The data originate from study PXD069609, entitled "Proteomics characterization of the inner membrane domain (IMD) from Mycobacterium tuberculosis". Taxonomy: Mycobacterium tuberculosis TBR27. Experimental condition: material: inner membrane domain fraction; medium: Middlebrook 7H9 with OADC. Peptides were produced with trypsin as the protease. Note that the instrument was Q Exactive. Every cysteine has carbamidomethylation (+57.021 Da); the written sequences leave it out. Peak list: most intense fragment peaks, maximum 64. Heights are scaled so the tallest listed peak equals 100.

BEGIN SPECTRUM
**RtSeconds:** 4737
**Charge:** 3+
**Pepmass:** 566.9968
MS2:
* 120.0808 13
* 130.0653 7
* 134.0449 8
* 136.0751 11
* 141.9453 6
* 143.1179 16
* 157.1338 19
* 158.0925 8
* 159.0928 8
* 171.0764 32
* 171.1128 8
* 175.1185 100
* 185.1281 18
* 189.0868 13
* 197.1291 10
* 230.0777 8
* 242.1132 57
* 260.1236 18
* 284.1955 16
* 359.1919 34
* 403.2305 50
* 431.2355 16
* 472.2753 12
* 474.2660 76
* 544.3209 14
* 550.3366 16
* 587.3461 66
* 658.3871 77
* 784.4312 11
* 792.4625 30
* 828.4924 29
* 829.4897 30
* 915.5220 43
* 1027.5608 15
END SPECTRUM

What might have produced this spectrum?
{"STAVLLAQSGLALALDR": "confident, 99%"}

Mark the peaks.
m/z 175.1185: y1+ +R
m/z 403.2305: y3+ +LD
m/z 474.2660: y4+ +A
m/z 587.3461: y5+ +L
m/z 658.3871: y6+ +A
m/z 828.4924: y8+ +GL
m/z 915.5220: y9+ +S
m/z 189.0868: b2+ +ST
m/z 260.1236: b3+ +A
m/z 359.1919: b4+ +V
m/z 472.2753: b5+ +L
m/z 158.0925: y1-NH3+
m/z 171.0764: b2-H2O+
m/z 242.1132: b3-H2O+
m/z 143.1179: internal AV-CO
m/z 157.1338: internal LA-CO
m/z 171.1128: internal AV
m/z 185.1281: internal LA
m/z 284.1955: internal AVL
m/z 829.4897: y8+ isotope

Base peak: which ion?
The signal at m/z 175.1185 is annotated y1+: the last residue (R), charge 1+.